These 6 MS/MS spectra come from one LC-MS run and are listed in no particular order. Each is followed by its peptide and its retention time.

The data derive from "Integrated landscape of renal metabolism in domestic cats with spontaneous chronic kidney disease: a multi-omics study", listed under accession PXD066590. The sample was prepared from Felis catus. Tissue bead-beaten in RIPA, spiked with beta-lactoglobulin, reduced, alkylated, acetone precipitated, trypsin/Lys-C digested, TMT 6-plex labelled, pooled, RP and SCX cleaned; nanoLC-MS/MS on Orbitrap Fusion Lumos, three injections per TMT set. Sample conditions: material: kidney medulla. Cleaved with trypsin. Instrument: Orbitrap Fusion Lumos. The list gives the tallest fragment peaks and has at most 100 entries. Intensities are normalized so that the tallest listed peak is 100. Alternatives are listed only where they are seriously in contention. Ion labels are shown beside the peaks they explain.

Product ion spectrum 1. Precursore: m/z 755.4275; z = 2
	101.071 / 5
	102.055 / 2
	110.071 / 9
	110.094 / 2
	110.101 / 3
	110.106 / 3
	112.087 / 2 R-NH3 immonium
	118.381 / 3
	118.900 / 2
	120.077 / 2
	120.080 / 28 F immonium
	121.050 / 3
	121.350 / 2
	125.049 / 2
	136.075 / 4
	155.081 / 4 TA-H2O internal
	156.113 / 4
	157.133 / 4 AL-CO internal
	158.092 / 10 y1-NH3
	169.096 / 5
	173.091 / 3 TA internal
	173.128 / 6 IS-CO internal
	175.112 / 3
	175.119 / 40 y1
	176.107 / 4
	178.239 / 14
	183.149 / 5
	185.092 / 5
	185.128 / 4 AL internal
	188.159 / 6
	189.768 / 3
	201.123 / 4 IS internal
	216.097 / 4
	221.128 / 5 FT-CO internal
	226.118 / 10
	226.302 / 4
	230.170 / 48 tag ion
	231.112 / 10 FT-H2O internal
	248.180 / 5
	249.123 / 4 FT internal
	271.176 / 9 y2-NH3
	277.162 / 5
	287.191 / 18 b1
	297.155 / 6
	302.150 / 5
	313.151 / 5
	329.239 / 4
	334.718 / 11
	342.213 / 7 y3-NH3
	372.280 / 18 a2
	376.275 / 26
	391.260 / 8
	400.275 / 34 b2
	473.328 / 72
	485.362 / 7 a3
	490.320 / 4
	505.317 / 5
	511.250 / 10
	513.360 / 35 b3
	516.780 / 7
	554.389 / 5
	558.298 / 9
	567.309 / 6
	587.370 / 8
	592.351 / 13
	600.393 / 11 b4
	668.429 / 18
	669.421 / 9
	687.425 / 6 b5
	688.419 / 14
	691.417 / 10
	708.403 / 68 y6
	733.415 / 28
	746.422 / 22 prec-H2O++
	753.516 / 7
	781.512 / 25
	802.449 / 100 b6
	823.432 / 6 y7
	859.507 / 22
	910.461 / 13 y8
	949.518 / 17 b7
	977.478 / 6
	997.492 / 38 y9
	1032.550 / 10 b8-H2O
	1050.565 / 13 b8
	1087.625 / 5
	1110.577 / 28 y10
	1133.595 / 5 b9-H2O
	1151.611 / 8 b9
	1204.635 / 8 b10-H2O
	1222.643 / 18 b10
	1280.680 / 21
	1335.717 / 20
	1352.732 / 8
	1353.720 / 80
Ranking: {"(+229.16)-GLISSDFTTALR": 0.99}
Elution time: 121.8 minutes

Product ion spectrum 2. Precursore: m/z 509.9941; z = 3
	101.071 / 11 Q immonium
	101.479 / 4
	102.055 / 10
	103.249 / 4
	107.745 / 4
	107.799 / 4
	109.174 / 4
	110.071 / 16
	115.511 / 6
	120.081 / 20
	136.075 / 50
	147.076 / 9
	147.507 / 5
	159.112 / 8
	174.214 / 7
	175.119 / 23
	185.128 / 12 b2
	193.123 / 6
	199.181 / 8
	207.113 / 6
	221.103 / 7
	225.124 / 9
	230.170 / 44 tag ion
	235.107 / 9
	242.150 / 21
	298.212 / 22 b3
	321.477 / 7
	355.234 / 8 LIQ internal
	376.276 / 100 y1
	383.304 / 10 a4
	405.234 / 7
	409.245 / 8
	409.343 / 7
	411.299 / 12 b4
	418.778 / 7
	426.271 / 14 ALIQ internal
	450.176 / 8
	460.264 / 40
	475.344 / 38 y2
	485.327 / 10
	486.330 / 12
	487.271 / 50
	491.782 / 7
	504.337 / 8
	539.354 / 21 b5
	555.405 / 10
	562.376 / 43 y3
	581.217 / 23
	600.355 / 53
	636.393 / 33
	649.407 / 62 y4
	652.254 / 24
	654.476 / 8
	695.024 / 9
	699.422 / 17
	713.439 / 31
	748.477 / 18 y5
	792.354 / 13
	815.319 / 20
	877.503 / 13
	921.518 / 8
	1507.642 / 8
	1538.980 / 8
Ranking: {"LALIQLQVSSVK(+229.16)": 0.99}
Elution time: 121.6 minutes

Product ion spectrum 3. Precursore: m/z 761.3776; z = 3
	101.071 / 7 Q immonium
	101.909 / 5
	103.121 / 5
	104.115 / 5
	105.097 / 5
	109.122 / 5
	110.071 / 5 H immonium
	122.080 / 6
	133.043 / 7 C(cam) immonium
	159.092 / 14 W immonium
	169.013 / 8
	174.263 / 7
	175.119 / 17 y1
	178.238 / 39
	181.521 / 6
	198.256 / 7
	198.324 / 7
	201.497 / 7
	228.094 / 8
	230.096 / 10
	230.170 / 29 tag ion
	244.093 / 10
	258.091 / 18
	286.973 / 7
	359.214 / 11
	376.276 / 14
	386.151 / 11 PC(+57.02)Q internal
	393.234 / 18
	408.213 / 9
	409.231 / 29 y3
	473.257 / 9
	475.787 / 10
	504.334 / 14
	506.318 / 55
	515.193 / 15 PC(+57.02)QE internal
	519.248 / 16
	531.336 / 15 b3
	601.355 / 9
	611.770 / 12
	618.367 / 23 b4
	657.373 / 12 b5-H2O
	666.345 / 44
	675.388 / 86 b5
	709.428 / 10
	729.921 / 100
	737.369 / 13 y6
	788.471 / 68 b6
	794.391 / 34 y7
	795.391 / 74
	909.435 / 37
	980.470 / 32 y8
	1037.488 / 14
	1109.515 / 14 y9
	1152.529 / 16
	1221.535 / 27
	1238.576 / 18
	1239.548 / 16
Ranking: {"(+229.16)-TTVSGIPC(+57.02)QEWGAQEPHR": 0.99}
Elution time: 49.6 minutes

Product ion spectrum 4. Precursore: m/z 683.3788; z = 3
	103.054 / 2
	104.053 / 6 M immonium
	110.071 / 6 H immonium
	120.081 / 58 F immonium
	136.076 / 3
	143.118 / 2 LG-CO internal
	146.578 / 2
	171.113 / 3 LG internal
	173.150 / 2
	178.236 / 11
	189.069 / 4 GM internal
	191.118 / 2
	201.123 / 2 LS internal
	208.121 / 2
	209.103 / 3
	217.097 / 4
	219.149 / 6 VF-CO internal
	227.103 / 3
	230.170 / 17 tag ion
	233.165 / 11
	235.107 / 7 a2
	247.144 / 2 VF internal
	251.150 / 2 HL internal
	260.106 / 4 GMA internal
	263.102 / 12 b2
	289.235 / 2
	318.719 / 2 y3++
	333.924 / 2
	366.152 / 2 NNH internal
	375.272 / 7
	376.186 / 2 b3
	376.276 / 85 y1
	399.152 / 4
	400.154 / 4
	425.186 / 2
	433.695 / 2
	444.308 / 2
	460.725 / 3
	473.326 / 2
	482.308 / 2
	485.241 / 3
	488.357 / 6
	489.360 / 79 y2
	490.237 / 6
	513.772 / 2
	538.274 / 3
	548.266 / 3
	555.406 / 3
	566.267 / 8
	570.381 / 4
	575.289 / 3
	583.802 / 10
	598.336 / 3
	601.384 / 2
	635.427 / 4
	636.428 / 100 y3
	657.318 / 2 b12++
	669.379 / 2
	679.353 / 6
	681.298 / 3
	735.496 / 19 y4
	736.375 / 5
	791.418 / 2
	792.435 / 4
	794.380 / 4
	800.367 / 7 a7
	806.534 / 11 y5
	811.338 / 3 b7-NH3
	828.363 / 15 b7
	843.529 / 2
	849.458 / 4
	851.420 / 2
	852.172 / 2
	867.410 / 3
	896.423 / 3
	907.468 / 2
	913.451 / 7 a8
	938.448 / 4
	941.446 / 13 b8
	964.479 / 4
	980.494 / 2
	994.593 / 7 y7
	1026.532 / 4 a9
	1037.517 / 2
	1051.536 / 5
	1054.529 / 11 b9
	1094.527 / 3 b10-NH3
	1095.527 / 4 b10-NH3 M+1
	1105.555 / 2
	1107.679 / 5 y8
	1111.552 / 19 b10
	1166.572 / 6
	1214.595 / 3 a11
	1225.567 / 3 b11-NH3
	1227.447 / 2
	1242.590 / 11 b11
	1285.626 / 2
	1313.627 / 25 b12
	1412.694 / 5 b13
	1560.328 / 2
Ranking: {"FDLSNNHLLGMAVFLK(+229.16)": 0.99}
Elution time: 147.3 minutes

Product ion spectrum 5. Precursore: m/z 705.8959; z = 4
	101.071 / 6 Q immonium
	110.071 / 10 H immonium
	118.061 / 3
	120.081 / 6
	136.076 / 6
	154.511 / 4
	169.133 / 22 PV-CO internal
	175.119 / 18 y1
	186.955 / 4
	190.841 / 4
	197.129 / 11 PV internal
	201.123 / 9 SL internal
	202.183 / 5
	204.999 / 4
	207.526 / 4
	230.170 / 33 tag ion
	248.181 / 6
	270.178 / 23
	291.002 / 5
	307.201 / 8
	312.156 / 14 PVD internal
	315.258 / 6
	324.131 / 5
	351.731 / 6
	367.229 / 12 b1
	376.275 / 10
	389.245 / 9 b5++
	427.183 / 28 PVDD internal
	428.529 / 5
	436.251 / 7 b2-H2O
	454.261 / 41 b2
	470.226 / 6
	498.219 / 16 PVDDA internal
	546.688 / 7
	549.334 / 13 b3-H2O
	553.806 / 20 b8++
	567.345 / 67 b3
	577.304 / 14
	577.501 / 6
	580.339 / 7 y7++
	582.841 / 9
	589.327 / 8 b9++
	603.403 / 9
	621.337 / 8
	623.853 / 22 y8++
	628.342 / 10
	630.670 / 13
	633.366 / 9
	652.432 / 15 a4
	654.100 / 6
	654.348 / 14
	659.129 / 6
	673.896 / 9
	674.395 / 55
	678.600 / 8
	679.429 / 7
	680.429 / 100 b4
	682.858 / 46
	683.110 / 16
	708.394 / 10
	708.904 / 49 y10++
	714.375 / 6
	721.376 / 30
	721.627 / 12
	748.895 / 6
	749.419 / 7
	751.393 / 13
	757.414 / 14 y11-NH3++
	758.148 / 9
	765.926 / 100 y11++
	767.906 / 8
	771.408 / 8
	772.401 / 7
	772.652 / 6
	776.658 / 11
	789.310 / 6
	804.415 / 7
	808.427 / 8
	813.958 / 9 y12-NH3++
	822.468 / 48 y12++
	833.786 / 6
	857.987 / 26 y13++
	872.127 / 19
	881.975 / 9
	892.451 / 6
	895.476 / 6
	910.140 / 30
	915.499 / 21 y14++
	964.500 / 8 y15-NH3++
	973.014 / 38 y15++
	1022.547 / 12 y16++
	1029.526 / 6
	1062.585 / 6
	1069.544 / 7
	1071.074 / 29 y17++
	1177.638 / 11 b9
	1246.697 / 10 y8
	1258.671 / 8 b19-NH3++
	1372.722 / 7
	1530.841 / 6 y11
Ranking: {"(+229.16)-HSLLPVDDAINGLSEEQK(+229.16)QLR": 0.99}
Elution time: 114.3 minutes

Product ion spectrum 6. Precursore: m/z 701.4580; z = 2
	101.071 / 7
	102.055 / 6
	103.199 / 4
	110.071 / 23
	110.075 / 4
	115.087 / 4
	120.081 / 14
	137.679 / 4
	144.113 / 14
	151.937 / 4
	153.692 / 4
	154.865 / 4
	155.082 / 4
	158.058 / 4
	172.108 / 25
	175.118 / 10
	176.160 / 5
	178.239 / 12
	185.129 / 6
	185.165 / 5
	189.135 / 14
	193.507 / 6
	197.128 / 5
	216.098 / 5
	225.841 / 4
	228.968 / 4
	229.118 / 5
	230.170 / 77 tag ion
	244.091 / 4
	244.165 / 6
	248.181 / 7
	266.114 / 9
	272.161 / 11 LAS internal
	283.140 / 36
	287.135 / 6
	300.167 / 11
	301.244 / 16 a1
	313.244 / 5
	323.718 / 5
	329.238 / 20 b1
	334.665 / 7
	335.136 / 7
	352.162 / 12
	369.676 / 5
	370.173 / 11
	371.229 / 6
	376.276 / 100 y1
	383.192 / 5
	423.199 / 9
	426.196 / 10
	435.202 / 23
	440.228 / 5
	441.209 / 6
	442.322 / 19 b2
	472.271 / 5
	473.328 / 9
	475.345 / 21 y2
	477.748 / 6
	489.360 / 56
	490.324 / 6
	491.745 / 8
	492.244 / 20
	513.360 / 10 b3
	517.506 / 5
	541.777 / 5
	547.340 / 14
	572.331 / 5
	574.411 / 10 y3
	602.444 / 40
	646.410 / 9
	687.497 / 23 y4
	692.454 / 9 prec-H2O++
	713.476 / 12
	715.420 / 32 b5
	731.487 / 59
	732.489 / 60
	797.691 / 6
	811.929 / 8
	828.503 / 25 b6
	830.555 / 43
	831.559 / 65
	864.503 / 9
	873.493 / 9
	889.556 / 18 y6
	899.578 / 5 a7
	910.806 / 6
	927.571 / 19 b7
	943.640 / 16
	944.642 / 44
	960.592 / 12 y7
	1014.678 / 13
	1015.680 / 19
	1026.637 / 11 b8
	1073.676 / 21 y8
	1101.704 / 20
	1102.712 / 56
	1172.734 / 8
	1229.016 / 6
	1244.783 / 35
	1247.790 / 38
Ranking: {"(+229.16)-VLASDLVVK(+229.16)": 0.99}
Elution time: 111.5 minutes